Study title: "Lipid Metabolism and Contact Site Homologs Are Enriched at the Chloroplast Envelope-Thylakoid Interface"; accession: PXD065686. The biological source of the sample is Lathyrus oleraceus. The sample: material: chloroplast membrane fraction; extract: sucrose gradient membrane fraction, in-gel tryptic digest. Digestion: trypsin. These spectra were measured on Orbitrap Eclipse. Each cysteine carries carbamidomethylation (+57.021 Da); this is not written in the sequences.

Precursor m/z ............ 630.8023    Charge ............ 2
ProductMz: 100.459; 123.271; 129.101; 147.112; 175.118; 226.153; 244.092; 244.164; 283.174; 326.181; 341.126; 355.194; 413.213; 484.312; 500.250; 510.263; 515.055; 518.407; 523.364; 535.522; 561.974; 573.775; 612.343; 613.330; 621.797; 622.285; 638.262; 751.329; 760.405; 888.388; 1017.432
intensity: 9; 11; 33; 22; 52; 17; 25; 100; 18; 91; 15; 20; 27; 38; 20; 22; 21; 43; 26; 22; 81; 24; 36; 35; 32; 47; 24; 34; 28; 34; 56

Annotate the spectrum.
[(147.112, "y1 +K"), (244.164, "y2 +P"), (510.263, "y4 +HE"), (760.405, "y6 +HL"), (573.775, "y9 2+ +EEQ"), (244.092, "b2 +NE"), (751.329, "b6"), (888.388, "b7 +H"), (1017.432, "b8 +E"), (129.101, "y1-H2O"), (226.153, "y2-H2O"), (355.194, "y3-H2O"), (500.250, "y8-H2O 2+"), (621.797, "p-H2O 2+"), (622.285, "p-NH3 2+")]

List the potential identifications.
NEEQHLHEPK
Probability correct: 99%